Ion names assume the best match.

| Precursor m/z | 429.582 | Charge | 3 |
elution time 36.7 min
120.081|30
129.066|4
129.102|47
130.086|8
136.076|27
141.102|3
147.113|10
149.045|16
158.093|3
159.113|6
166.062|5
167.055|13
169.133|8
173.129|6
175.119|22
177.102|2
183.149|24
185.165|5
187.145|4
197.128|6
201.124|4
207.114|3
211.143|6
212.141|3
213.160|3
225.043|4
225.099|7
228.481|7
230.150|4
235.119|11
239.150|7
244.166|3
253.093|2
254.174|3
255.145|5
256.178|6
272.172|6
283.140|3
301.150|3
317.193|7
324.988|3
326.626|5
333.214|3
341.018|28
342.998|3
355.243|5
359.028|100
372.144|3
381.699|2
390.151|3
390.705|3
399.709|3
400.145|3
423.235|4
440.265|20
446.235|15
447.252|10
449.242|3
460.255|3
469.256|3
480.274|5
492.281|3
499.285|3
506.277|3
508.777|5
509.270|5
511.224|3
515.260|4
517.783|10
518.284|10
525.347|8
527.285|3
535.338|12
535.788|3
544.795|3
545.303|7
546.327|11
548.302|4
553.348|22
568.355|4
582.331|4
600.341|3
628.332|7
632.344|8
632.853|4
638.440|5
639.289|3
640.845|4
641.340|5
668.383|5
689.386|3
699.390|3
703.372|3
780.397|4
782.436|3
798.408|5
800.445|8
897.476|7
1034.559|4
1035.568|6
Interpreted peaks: y1-H2O 129.102 | y1-NH3 130.086 | y1 147.113 | y3 333.214 | y4 447.252 | b8-NH3^2 469.256 | b4 499.285 | y5 546.327 | b5 628.332
Candidate: KLQEEIVNSVK - 90%
Modifications: none; Formula: C56H99N15O19; Share of listed intensity explained: 13%; Bond coverage: 6 of 10; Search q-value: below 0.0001; Protein match: Iron-sulfur clusters transporter ABCB7, mitochondrial (ABCB7, O75027); Location: 735-745; Precursor neutral mass: 1285.724 Da; Residues whose order the peaks leave open: K1-E4, S9-V10
Probably mixed in: VRVPTIPITKPHTMKPAPR, 5+, precursor 428.66. Ions: y1 175.119 | b2 256.178 | y2 272.172 | b3 355.243 | y4 440.265 | b5 553.348 | y5 568.355 | y7 800.445 | y9 1034.559

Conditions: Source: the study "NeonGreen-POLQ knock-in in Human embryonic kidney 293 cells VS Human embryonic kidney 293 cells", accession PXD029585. Organism(s): Homo sapiens. Conditions of this sample: strain: HEK-293T; material: nuclear extract; extract: mNeonGreen-Trap immunoprecipitation. Enzymatic digestion was performed using trypsin. Spectra were recorded on Orbitrap Exploris 480 using HCD fragmentation.